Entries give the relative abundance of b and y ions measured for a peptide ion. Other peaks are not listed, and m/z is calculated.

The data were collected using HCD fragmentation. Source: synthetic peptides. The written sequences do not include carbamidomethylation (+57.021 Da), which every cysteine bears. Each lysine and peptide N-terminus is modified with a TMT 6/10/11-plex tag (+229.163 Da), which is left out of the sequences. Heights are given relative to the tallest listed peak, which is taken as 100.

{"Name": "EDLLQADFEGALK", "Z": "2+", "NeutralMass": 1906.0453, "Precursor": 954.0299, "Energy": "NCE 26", "data": [[474.240,100,"b2+"],[893.529,100,"y6+"],[1014.531,100,"b7+"],[376.276,67,"y1+"],[828.466,67,"b5+"],[617.418,33,"y4+"],[700.408,33,"b4+"],[1079.593,33,"y8+"],[1207.652,33,"y9+"],[1433.820,33,"y11+"]]}

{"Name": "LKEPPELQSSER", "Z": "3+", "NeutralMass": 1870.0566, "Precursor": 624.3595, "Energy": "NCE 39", "data": [[415.281,100,"b3++"],[576.855,52,"b6++"],[175.119,44,"y1+"],[1042.516,33,"y9+"],[463.807,30,"b4++"],[350.760,22,"b2++"],[633.397,18,"b7++"],[343.254,16,"b1+"],[719.368,16,"y6+"],[945.464,14,"y8+"],[521.762,13,"y9++"],[697.426,10,"b8++"],[478.226,9,"y4+"],[829.555,9,"b3+"],[606.284,8,"y5+"],[764.912,8,"y11++"],[848.980,8,"b11++"],[473.235,5,"y8++"],[700.512,5,"b2+"],[391.194,4,"y3+"],[304.162,3,"y2+"],[740.942,3,"b9++"],[1171.559,3,"y10+"],[512.334,2,"b5++"],[1152.703,1,"b6+"]]}

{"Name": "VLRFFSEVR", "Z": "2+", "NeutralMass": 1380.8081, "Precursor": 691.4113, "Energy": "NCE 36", "data": [[274.187,100,"y2+"],[1108.635,60,"b7+"],[175.119,50,"y1+"],[1207.704,22,"b8+"],[554.821,13,"b7++"],[329.239,10,"b1+"],[604.355,9,"b8++"],[784.399,9,"y6+"],[442.323,6,"b2+"],[979.593,5,"b6+"],[598.424,4,"b3+"],[637.330,3,"y5+"],[527.296,2,"y8++"],[1053.584,2,"y8+"]]}

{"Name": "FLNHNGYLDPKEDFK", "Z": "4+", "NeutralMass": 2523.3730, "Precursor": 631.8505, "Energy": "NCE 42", "data": [[611.366,100,"y6++"],[604.366,84,"b3+"],[523.344,33,"y2+"],[377.239,30,"b1+"],[490.323,28,"b2+"],[371.216,25,"b4++"],[456.748,25,"b6++"],[376.276,21,"y1+"],[428.237,21,"b5++"],[638.371,8,"y3+"],[767.414,7,"y4+"],[668.879,6,"y7++"],[725.421,6,"y8++"],[741.424,6,"b4+"],[562.839,5,"y5++"],[538.280,2,"b7++"],[835.464,2,"y10++"],[652.335,1,"b9++"],[806.953,1,"y9++"],[912.489,1,"b6+"],[1221.724,1,"y6+"]]}

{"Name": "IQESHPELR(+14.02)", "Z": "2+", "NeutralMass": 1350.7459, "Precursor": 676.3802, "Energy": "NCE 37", "data": [[189.135,100,"y1+"],[302.219,82,"y2+"],[343.254,34,"b1+"],[687.387,33,"b4+"],[824.446,33,"b5+"],[525.775,31,"b7++"],[1009.506,30,"y8+"],[528.314,23,"y4+"],[471.313,20,"b2+"],[600.355,19,"b3+"],[1050.542,19,"b7+"],[412.727,16,"b5++"],[752.405,16,"y6+"],[582.317,8,"b8++"],[881.448,8,"y7+"],[1163.626,7,"b8+"]]}

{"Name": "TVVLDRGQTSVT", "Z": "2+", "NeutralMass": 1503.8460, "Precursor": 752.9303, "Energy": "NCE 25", "data": [[693.401,100,"b11++"],[643.867,36,"b10++"],[331.218,27,"b1+"],[430.286,23,"b2+"],[757.466,23,"b5+"],[748.395,22,"y7+"],[529.355,14,"b3+"],[457.287,13,"b6++"],[600.351,12,"b9++"],[642.439,8,"b4+"],[549.827,7,"b8++"],[1075.574,6,"y10+"],[1174.643,6,"y11+"],[219.134,5,"y2+"],[485.798,5,"b7++"],[976.506,4,"y9+"],[120.066,2,"y1+"],[306.166,2,"y3+"],[407.214,2,"y4+"],[863.422,2,"y8+"],[913.567,1,"b6+"]]}

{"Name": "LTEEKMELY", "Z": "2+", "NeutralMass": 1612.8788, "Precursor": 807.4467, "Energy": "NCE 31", "data": [[660.368,100,"b7++"],[716.910,56,"b8++"],[1271.639,29,"y8+"],[343.254,18,"b1+"],[595.846,18,"b6++"],[702.387,15,"b4+"],[530.326,12,"b5++"],[912.506,11,"y5+"],[573.345,10,"b3+"],[1041.549,10,"y6+"],[1170.591,9,"y7+"],[444.302,6,"b2+"],[182.081,2,"y1+"],[295.165,2,"y2+"]]}

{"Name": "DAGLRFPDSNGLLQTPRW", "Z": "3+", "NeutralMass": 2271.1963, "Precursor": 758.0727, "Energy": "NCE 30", "data": [[551.298,100,"b8++"],[371.724,20,"b5++"],[1171.622,20,"y10+"]]}

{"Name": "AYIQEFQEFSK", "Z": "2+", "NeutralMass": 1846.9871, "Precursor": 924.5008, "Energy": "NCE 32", "data": [[464.271,100,"b2+"],[301.207,74,"b1+"],[577.355,73,"b3+"],[834.456,60,"b5+"],[610.376,54,"y3+"],[705.413,49,"b4+"],[1014.546,47,"y6+"],[463.308,46,"y2+"],[376.276,43,"y1+"],[1271.647,39,"y8+"],[739.419,36,"y4+"],[867.477,33,"y5+"],[1143.588,31,"y7+"],[981.524,28,"b6+"],[1238.625,27,"b8+"],[1109.583,22,"b7+"],[1384.731,22,"y9+"],[1385.694,22,"b9+"],[1547.794,18,"y10+"],[1472.726,7,"b10+"]]}

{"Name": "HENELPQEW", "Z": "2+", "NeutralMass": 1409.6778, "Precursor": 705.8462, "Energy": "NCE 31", "data": [[852.441,100,"b5+"],[739.357,70,"b4+"],[559.251,19,"y4+"],[370.182,15,"b4++"],[1077.553,13,"b7+"],[426.724,9,"b5++"],[205.097,7,"y1+"],[610.315,7,"b3+"],[367.229,6,"b1+"],[496.272,6,"b2+"],[1206.595,5,"b8+"],[475.251,3,"b6++"],[949.494,3,"b6+"],[539.280,2,"b7++"],[603.801,2,"b8++"],[334.140,1,"y2+"],[462.198,1,"y3+"]]}